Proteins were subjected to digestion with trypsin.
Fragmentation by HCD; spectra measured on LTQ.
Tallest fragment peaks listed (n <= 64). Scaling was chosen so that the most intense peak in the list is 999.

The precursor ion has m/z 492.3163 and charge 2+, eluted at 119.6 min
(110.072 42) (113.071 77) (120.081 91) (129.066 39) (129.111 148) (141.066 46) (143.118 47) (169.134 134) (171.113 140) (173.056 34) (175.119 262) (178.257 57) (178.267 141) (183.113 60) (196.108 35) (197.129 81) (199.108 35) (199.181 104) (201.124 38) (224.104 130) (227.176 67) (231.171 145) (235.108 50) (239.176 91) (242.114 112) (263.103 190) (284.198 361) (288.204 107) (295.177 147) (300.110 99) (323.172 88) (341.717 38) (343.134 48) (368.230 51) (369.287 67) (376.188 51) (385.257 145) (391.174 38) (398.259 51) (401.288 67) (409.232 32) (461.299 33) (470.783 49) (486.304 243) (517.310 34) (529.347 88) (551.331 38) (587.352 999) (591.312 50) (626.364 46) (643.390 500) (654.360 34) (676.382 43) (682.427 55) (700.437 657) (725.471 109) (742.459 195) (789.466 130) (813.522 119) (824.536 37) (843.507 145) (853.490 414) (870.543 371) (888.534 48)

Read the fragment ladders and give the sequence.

Precursor: m/z 492.3163; charge: 2+; neutral mass: 982.618 Da.

From a start of water plus a proton (19.018), the y ions read from the C-terminal end:
y1 175.119: +156.101 = R
y2 288.204: +113.085 = L/I
y3 385.257: +97.053 = P
y4 486.304: +101.047 = T
y5 587.352: +101.048 = T
y6 700.437: +113.085 = L/I
y7 813.522: +113.085 = L/I
y8 870.543: +57.021 = G
Last y ion to MH+: 113.08 = L/I

The b-ion series, read from the N-terminus, with a start of 1.007 (one proton):
b2 171.113: +170.106 = possibly A + V, or G + L/I
b3 284.198: +113.085 = L/I

Result: LGLLTTPLR, 982.618 Da (calculated). The mass differences alone cannot distinguish L from I.

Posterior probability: 99%
Annotated peaks: y(1) (175.12), y(2) (288.20), y(3) (385.26), y(4) (486.30), y(5) (587.35), y(6) (700.44), y(7) (813.52), y(8) (870.54), b(2) (171.11), b(3) (284.20), y(3)-NH3 (368.23), y(6)-H2O (682.43), y(6)-H2O++ (341.72), y(7)-H2O++ (398.26), a(2) (143.12), int TP (199.11), int LL-CO (199.18), int LL (227.18)